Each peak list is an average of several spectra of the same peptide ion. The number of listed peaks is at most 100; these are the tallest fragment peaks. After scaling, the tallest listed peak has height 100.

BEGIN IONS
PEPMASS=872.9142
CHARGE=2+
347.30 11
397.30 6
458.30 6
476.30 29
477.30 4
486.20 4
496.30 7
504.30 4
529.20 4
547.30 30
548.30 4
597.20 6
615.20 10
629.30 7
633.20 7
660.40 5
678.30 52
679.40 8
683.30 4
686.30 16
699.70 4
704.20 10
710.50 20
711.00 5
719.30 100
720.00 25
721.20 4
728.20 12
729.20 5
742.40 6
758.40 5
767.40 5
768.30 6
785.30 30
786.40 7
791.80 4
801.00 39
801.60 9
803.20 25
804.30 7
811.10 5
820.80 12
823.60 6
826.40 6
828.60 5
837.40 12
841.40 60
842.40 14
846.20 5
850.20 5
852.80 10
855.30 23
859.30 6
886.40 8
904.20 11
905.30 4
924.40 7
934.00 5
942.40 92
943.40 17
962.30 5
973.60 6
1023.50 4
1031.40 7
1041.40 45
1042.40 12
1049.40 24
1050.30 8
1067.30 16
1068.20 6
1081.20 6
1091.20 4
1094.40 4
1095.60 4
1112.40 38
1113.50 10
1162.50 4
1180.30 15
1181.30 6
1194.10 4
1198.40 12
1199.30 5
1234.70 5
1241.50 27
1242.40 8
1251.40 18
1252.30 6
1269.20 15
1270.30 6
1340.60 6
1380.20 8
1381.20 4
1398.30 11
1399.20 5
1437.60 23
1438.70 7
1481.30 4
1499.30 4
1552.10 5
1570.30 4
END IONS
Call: GSYPVEAVTYMAETAR [firm]
Modifications: none
Chemical formula: C76H117N19O26S
Calculated mass: 1743.8138 Da
Bonds covered: 12 of 15
Source protein: Pyruvate kinase (pyk1, Q10208)
Location: 345-360
Species: Schizosaccharomyces pombe
Residues the ladder does not order: G1-S2, T14-R16
Ion assignments:
  719.30 y13(2+)
  942.40 y8
  841.40 y7
  678.30 y6
  1041.40 y9
  801.00 y14(2+)
  1112.40 y10
  785.30 b8-18
  547.30 y5
  476.30 y4
  1241.50 y11
  803.20 b8
  1049.40 b10-18
  1437.60 y13
  710.50 y13-18(2+)
  1251.40 b12-18
  943.40 y8+i
  1067.30 b10
  686.30 b7-18
  1180.30 b11-18
  842.40 y7+i
  1042.40 y9+i
  1198.40 b11
  904.20 b9
  347.30 y3
  1398.30 b13
  704.20 b7
  615.20 b6-18
  1113.50 y10+i
  679.40 y6+i
  1242.40 y11+i
  886.40 b9-18
  1050.30 b10-18+i
  786.40 b8-18+i
  1438.70 y13+i
  924.40 y8-18
  633.20 b6
  804.30 b8+i
  1252.30 b12-18+i
  1340.60 y12
  1068.20 b10+i
  1181.30 b11-18+i
  1399.20 b13+i
  1199.30 b11+i
  1094.40 y10-18
  504.30 b5
  548.30 y5+i
  486.20 b5-18
  529.20 y5-18
  905.30 b9+i
  477.30 y4+i
  1023.50 y9-18

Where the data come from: Sample source (organism): Schizosaccharomyces pombe. For these spectra the fragmentation method was CID. Expect fragment mass errors of up to 0.5 m/z.